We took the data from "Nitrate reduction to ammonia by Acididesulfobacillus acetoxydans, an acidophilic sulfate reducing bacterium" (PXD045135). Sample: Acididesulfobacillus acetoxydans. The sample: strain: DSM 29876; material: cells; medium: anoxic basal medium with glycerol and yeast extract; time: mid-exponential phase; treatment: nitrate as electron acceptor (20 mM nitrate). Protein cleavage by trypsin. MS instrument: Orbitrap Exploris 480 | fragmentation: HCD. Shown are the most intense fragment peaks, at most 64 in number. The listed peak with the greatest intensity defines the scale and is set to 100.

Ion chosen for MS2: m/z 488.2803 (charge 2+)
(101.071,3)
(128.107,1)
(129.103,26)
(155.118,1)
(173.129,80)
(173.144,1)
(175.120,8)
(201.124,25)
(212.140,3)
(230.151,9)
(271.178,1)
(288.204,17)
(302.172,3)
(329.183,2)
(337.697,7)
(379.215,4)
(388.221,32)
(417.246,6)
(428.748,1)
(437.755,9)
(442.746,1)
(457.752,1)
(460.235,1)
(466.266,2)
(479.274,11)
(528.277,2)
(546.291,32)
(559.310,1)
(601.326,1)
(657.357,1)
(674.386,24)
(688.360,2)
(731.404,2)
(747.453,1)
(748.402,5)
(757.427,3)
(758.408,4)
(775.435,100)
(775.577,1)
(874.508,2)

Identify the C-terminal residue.
Arginine [R].

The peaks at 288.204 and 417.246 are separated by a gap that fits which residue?
A difference of 129.042 is observed; it matches glutamate (E), residue mass 129.043.

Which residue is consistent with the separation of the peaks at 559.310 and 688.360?
The residue mass of glutamate (E) is 129.043, which matches the gap of 129.050.

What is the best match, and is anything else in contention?
TVTKEELR (99%)

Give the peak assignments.
* 173.129 = a2
* 175.120 = y1
* 201.124 = b2
* 212.140 = internal TK-H2O
* 230.151 = internal TK
* 271.178 = y2-NH3
* 288.204 = y2
* 302.172 = b3
* 329.183 = y5-NH3^2
* 337.697 = y5^2
* 379.215 = y6-H2O^2
* 388.221 = y6^2
* 417.246 = y3
* 428.748 = y7-H2O^2
* 437.755 = y7^2
* 479.274 = p-H2O^2
* 528.277 = y4-H2O
* 546.291 = y4
* 559.310 = b5
* 657.357 = y5-NH3
* 674.386 = y5
* 688.360 = b6
* 757.427 = y6-H2O
* 758.408 = y6-NH3
* 775.435 = y6
* 874.508 = y7

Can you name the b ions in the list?
b2, b3, b5 and b6.

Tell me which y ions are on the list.
y1, y2, y3, y4, y5, y6 and y7.

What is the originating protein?
Conserved domain protein (DEACI_1079, A0A8S0XAX0), residues 8 to 15.

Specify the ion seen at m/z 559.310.
The ion at m/z 559.310 is b5, corresponding to the first 5 residues (TVTKE), charge 1+.